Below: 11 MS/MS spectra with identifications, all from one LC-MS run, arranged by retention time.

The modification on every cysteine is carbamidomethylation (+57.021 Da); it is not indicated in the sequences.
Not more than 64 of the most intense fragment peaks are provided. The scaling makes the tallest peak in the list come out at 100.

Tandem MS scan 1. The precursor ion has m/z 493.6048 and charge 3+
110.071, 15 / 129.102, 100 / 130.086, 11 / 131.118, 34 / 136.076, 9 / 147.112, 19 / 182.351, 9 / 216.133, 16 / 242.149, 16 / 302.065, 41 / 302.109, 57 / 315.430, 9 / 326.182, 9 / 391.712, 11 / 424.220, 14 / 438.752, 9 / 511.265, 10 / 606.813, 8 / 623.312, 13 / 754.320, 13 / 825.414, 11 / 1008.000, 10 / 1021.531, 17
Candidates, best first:
1. LQSKPVTTAQYNK at M+1 (0.99)
Mods: none | Intensity explained: 48% | Neutral mass: 1477.793 Da (M+1 peak)
Matched peaks: 129.102 (y1-H2O), 130.086 (y1-NH3), 136.076 (immonium Y), 147.112 (y1), 242.149 (b2), 424.220 (y3), 511.265 (y9^2), 623.312 (y5), 825.414 (y7), 1021.531 (y9)

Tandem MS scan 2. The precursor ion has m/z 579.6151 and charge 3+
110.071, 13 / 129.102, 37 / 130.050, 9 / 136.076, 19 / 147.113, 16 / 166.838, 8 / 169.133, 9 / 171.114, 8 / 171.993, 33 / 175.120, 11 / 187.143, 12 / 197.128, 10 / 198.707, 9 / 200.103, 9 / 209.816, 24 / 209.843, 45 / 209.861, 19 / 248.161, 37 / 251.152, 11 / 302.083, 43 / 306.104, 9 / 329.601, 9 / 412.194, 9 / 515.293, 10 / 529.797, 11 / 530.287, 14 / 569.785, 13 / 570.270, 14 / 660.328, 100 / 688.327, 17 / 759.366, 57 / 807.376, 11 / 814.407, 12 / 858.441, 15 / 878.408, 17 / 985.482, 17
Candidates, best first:
1. KSDGTAGAAVAM[+15.9949]PNNSTK at M+1 (0.90)
Mods: oxidation on M12 | Intensity explained: 46% | Neutral mass: 1735.823 Da (M+1 peak)
Matched peaks: 129.102 (y1-H2O), 147.113 (y1), 200.103 (AGA internal), 248.161 (y2), 660.328 (y6), 688.327 (b8), 759.366 (b9), 807.376 (y7), 814.407 (y8-CH4SO), 858.441 (b10), 878.408 (y8)

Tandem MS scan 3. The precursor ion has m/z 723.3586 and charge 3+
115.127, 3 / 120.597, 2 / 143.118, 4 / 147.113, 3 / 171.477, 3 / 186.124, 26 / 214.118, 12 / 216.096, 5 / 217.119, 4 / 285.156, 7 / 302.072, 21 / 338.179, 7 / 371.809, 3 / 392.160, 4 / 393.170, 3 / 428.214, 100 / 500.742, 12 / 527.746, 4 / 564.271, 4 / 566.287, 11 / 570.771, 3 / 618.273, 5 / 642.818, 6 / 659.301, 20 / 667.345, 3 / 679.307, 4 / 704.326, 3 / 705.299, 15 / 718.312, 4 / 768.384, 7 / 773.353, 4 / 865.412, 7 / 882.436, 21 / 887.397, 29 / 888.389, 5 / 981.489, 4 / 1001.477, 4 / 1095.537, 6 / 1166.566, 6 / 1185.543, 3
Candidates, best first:
1. RQENTSGNIANVNTTGYQAK at M+2 (0.99)
Mods: none | Intensity explained: 35% | Neutral mass: 2167.054 Da (M+2 peak)
Matched peaks: 147.113 (y1), 285.156 (GNI internal), 500.742 (b9^2), 527.746 (b10-NH3^2), 566.287 (y5), 642.818 (b12^2), 667.345 (y6), 768.384 (y7), 773.353 (b7), 865.412 (y8-NH3), 882.436 (y8), 887.397 (b8), 981.489 (y9), 1001.477 (b19-H2O^2), 1095.537 (y10), 1166.566 (y11), 1185.543 (b11)

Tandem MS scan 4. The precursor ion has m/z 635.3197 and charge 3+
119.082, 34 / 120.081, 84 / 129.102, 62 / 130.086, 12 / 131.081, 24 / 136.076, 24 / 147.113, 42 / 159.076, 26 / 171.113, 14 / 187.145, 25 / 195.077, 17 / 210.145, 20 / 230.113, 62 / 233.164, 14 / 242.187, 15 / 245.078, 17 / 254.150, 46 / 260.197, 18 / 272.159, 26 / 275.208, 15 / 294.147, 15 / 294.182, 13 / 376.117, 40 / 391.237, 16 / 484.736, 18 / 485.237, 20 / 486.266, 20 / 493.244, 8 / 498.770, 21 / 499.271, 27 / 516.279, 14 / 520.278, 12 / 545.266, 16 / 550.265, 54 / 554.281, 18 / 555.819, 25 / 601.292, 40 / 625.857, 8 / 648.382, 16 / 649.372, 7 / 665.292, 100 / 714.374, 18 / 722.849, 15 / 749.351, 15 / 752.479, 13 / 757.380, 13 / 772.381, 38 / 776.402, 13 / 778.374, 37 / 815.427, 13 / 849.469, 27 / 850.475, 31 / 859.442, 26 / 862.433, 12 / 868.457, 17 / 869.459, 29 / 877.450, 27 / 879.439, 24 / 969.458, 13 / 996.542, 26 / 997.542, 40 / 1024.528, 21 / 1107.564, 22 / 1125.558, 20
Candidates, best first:
1. IGTAPHGAATFTIDGAQM[+15.9949]K at M+1 (0.99)
Mods: oxidation on M18 | Intensity explained: 50% | Neutral mass: 1902.937 Da (M+1 peak)
Matched peaks: 120.081 (immonium F), 129.102 (y1-H2O), 130.086 (y1-NH3), 147.113 (y1), 171.113 (b2), 230.113 (GTA internal), 254.150 (b3-H2O), 272.159 (b3), 294.147 (y2), 486.266 (y5-CH4SO), 493.244 (y4), 550.265 (y5), 554.281 (b12-H2O^2), 601.292 (y6-CH4SO), 665.292 (y6), 714.374 (y7-CH4SO), 776.402 (b9), 778.374 (y7), 815.427 (y8-CH4SO), 859.442 (b10-H2O), 877.450 (b10), 1024.528 (b11), 1107.564 (b12-H2O), 1125.558 (b12)

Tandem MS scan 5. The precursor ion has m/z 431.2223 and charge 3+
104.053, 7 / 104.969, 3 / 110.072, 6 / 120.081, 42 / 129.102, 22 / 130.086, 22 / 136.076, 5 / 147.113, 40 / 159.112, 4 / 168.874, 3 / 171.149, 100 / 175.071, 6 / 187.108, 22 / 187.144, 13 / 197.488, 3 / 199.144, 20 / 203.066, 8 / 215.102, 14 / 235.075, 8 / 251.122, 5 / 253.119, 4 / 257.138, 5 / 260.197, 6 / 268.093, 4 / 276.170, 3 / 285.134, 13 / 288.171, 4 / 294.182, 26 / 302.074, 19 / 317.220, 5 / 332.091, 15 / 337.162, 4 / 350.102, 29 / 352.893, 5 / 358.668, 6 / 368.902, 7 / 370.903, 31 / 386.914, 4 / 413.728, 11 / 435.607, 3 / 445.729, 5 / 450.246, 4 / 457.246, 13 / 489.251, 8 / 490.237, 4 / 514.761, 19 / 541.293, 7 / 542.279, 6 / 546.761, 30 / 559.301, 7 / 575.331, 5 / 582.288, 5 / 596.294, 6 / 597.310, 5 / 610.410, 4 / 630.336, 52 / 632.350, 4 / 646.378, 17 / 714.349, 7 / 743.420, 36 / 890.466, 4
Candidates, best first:
1. VVDSM[+15.9949]LAQHFK at M+1 (0.99)
Mods: oxidation on M5 | Intensity explained: 76% | Neutral mass: 1290.645 Da (M+1 peak)
Matched peaks: 104.053 (immonium M), 110.072 (immonium H), 120.081 (immonium F), 129.102 (y1-H2O), 130.086 (y1-NH3), 147.113 (y1), 171.149 (a2), 175.071 (DS-CO internal), 187.108 (VD-CO internal), 199.144 (b2), 203.066 (DS internal), 215.102 (VD internal), 235.075 (SM[+15.9949] internal), 257.138 (HF-CO internal), 276.170 (y2-H2O), 285.134 (HF internal), 294.182 (y2), 332.091 (DSM[+15.9949]-H2O internal), 337.162 (AQH internal), 350.102 (DSM[+15.9949] internal), 445.729 (y7^2), 450.246 (LAQH internal), 457.246 (y8-CH4SO^2), 489.251 (y8^2), 490.237 (b9-H2O^2), 514.761 (y9-CH4SO^2), 542.279 (y4-NH3), 546.761 (y9^2), 559.301 (y4), 596.294 (y10^2), 630.336 (y5), 714.349 (b7-H2O), 743.420 (y6), 890.466 (y7)

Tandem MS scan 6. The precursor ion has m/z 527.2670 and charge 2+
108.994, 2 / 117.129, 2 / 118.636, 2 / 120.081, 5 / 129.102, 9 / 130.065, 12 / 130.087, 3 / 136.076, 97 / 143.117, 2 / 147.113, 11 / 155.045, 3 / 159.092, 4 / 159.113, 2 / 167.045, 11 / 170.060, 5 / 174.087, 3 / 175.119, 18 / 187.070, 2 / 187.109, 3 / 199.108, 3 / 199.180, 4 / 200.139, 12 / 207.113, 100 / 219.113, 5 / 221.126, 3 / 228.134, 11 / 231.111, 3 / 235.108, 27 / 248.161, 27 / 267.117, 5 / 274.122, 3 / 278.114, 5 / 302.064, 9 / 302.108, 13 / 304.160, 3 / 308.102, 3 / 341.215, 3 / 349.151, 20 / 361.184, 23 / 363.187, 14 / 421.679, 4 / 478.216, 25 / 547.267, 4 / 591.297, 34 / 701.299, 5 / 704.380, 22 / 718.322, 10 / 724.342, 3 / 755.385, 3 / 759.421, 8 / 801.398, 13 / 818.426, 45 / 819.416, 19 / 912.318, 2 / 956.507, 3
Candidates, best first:
1. AYNLLDDTK at M+1 (0.99)
Mods: none | Intensity explained: 69% | Neutral mass: 1052.519 Da (M+1 peak)
Matched peaks: 129.102 (y1-H2O), 130.087 (y1-NH3), 136.076 (immonium Y), 147.113 (y1), 200.139 (NL-CO internal), 207.113 (a2), 228.134 (NL internal), 235.108 (b2), 248.161 (y2), 278.114 (YN internal), 341.215 (NLL internal), 349.151 (b3), 363.187 (y3), 478.216 (y4), 591.297 (y5), 704.380 (y6), 801.398 (y7-NH3), 818.426 (y7)

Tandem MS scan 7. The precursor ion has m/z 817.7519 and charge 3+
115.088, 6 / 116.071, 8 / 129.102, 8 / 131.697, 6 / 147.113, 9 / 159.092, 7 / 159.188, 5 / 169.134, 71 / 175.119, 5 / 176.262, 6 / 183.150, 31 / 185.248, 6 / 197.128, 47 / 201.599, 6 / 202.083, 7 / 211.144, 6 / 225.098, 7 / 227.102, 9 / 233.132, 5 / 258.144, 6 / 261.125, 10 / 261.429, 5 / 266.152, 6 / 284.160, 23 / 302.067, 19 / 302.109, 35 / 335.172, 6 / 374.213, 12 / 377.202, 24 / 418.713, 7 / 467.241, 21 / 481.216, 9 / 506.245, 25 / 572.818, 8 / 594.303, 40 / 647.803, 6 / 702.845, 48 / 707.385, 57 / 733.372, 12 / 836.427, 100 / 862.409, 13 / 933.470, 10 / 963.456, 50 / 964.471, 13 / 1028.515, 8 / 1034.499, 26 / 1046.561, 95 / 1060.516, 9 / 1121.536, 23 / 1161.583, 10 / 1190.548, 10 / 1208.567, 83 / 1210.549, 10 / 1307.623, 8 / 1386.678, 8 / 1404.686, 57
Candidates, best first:
1. SHQQLIEPLPVSSATEQVETEK at M+1 (0.99)
Mods: none | Intensity explained: 82% | Neutral mass: 2450.234 Da (M+1 peak)
Matched peaks: 129.102 (y1-H2O), 147.113 (y1), 169.134 (PV-CO internal), 183.150 (PL-CO internal), 197.128 (PV internal), 211.144 (PL internal), 225.098 (b2), 227.102 (EP internal), 258.144 (y2-H2O), 266.152 (PVS-H2O internal), 284.160 (PVS internal), 377.202 (y3), 418.713 (b7^2), 467.241 (b8^2), 481.216 (b4), 506.245 (y4), 594.303 (b5), 702.845 (y13^2), 707.385 (b6), 733.372 (y6), 836.427 (b7), 862.409 (y7), 933.470 (b8), 963.456 (y8), 1028.515 (b19-H2O^2), 1034.499 (y9), 1046.561 (b9), 1121.536 (y10), 1190.548 (y11-H2O), 1208.567 (y11), 1307.623 (y12), 1386.678 (y13-H2O), 1404.686 (y13)

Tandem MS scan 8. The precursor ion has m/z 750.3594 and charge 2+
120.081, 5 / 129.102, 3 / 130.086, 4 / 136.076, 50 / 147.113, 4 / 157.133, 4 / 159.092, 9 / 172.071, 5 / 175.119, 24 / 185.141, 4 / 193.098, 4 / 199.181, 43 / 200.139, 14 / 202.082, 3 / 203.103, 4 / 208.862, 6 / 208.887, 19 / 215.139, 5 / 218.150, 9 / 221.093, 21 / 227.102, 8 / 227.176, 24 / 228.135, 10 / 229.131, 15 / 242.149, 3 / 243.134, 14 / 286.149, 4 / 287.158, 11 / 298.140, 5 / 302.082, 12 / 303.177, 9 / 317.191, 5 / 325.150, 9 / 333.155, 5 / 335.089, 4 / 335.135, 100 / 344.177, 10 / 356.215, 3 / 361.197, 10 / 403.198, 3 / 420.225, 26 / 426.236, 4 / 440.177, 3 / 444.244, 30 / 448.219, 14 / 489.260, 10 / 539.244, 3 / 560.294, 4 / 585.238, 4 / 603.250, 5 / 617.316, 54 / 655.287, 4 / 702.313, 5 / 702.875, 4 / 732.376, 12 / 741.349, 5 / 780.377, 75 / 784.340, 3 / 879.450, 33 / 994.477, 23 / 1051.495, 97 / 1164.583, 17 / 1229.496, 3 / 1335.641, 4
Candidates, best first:
1. YGNLGDVYGAQWR at M+1 (0.99)
Mods: none | Intensity explained: 66% | Neutral mass: 1498.704 Da (M+1 peak)
Matched peaks: 136.076 (immonium Y), 159.092 (immonium W), 172.071 (GN internal), 175.119 (y1), 193.098 (a2), 200.139 (NL-CO internal), 221.093 (b2), 228.135 (NL internal), 335.135 (b3), 344.177 (y2-NH3), 361.197 (y2), 420.225 (a4), 448.219 (b4), 489.260 (y3), 560.294 (y4), 603.250 (b6-NH3), 617.316 (y5), 702.313 (b7-NH3), 741.349 (p-NH3^2), 780.377 (y6), 879.450 (y7), 994.477 (y8), 1051.495 (y9), 1164.583 (y10), 1335.641 (y12)

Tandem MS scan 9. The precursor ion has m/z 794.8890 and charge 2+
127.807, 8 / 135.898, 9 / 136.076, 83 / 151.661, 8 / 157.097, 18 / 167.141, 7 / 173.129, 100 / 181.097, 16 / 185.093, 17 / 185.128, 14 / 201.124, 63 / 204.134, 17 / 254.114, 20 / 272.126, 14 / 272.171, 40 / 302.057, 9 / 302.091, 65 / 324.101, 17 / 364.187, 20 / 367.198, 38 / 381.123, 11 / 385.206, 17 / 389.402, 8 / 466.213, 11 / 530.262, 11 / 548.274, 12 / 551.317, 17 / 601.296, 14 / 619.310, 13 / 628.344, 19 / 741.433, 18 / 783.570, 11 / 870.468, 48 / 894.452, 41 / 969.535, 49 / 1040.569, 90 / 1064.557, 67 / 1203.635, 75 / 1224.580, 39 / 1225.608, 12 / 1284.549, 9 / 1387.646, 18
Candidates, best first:
1. TVYCGLVDESFLGK at M+1 (0.90)
Mods: only the fixed ones | Intensity explained: 41% | Neutral mass: 1587.763 Da (M+1 peak)
Matched peaks: 136.076 (immonium Y), 173.129 (a2), 201.124 (b2), 204.134 (y2), 364.187 (b3), 381.123 (YCG internal), 385.206 (GLVD internal), 551.317 (y5), 894.452 (y8), 1064.557 (y10), 1224.580 (y11), 1387.646 (y12)

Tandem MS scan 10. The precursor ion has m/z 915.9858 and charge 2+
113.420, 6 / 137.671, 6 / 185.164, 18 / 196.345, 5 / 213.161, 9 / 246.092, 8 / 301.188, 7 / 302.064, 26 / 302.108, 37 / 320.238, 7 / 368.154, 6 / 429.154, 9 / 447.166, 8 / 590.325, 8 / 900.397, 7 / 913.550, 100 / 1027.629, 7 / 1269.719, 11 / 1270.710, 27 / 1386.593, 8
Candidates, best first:
1. MNNSIENIPILSSQLR at M+2 (0.90)
Mods: none | Intensity explained: 45% | Neutral mass: 1829.957 Da (M+2 peak)
Matched peaks: 246.092 (b2), 429.154 (b4-H2O), 447.166 (b4), 590.325 (y5), 913.550 (y8), 1269.719 (y11)

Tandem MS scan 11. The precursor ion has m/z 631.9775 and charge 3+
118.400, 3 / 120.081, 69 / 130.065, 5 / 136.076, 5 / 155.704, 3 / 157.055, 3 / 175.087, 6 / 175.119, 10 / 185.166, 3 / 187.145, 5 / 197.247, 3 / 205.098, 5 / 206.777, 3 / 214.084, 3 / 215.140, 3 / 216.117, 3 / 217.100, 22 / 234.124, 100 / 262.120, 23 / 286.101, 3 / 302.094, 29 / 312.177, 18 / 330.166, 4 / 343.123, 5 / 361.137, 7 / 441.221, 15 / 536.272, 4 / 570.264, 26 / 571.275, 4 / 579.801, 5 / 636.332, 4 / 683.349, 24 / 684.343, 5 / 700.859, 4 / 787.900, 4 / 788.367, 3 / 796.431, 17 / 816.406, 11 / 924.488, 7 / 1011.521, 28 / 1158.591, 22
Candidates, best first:
1. NFGSSELFSQLLEEHR at M+1 (0.99)
Mods: none | Intensity explained: 77% | Neutral mass: 1892.911 Da (M+1 peak)
Matched peaks: 120.081 (immonium F), 175.119 (y1), 205.098 (FG internal), 234.124 (a2), 262.120 (b2), 312.177 (y2), 330.166 (SEL internal), 361.137 (GSSE internal), 441.221 (y3), 570.264 (y4), 579.801 (y9^2), 636.332 (y10^2), 683.349 (y5), 700.859 (y11^2), 787.900 (y13^2), 796.431 (y6), 816.406 (y14^2), 924.488 (y7), 1011.521 (y8), 1158.591 (y9)

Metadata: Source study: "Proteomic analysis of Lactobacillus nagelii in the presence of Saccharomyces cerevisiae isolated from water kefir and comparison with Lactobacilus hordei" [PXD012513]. Label-free proteomics of water kefir lactic acid bacteria (Lactobacillus nagelii and Lactobacillus hordei) grown alone or in co-culture with Saccharomyces cerevisiae, to predict metabolic exchange between bacteria and yeast. Cultures were grown in water kefir medium for 10 h in triplicate; this dataset holds a single-culture L. hordei run. The digestion used trypsin. Acquisition details: instrument Q Exactive HF, fragmentation HCD.